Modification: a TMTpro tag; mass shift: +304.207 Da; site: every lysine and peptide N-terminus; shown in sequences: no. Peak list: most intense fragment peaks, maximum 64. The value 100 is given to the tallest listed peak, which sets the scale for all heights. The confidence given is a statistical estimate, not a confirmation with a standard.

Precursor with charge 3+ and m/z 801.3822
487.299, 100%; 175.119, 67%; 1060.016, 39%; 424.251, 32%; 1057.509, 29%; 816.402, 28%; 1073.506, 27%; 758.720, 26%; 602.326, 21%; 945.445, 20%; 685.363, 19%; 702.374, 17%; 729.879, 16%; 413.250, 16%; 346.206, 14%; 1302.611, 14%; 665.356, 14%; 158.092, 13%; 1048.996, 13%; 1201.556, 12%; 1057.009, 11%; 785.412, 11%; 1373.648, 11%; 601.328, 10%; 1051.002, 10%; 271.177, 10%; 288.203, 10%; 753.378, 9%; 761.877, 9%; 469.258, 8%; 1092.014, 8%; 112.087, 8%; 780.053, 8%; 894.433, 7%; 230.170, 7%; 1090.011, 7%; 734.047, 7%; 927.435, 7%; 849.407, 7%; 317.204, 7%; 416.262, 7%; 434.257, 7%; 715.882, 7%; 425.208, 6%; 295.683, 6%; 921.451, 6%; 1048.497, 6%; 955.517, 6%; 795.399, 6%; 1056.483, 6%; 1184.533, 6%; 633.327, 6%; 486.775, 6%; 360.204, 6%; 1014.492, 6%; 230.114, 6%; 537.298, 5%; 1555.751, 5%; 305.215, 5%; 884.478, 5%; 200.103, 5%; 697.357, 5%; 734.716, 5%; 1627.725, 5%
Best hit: EREM[Oxidation]VATQQEM[Oxidation]MDAQLR 60% / EREM[Oxidation]VATQQEMM[Oxidation]DAQLR 35%
These differ only in where the modification sits.
Observed mass: 2401.125 Da
Fragment assignments, assuming the first: 112.087: Imm-R-NH3; 158.092: y1-NH3; 175.119: y1; 271.177: y2-NH3; 288.203: y2; 295.683: b2^2+; 305.215: whole tag; 360.204: b3^2+; 416.262: y3; 425.208: b4-NH3^2+; 434.257: b1; 487.299: y4; 602.326: y5; 633.327: b8^2+; 697.357: b9^2+; 702.374: b3-NH3; 761.877: b10^2+; 780.053: prec-CH4SO^3+; 816.402: y7-CH4SO; 849.407: b4-NH3; 945.445: y8-CH4SO; 1073.506: y9-CH4SO; 1201.556: y10-CH4SO; 1302.611: y11-CH4SO; 1373.648: y12-CH4SO

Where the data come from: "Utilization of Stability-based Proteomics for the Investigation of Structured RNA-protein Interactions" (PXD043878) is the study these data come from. Sampled organism(s): Homo sapiens. Sample details: strain: LNCaP; material: nuclear lysate. The enzyme used for digestion was trypsin. MS/MS on Orbitrap Exploris 480, fragmentation by HCD.